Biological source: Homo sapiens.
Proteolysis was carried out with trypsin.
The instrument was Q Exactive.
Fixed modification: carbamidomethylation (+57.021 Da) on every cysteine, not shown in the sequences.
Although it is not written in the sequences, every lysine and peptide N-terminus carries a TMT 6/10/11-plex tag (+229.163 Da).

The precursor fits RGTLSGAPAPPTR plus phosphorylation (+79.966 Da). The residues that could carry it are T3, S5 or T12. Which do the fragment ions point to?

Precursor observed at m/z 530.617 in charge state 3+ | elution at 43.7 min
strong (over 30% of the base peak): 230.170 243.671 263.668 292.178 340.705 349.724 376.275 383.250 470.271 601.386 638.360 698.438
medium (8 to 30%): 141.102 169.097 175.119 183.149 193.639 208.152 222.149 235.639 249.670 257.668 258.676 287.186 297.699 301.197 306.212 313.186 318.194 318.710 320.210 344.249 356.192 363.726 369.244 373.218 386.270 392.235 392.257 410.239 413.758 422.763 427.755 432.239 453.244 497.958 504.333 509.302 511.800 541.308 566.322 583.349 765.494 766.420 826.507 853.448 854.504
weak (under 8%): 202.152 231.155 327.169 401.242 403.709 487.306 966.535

A modification at T3 accounts for y9 at 853.448 and y10 at 966.535, whereas one at S5 does not. For y4 at 470.271, y5 at 541.308 and y6 at 638.360, T3 gives a match and placement on T12 gives none. The site turns out to be T3: RGT[Phospho]LSGAPAPPTR.

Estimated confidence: high, 99%
Annotation: y1 = 175.119, b1^2 = 193.639, b2^2 = 222.149, intact tag = 230.170, y4^2 = 235.639, b3-H3PO4^2 = 263.668, b4-H3PO4^2 = 320.210, y3-NH3 = 356.192, b5-H3PO4^2 = 363.726, y3 = 373.218, b1 = 386.270, b6-H3PO4^2 = 392.235, b5-H2O^2 = 403.709, b7-H3PO4^2 = 427.755, y4-NH3 = 453.244, y4 = 470.271, prec-H3PO4^3 = 497.958, b9-H3PO4^2 = 511.800, y5 = 541.308, y6 = 638.360, y8 = 766.420, y9 = 853.448, b7-H3PO4 = 854.504, y10 = 966.535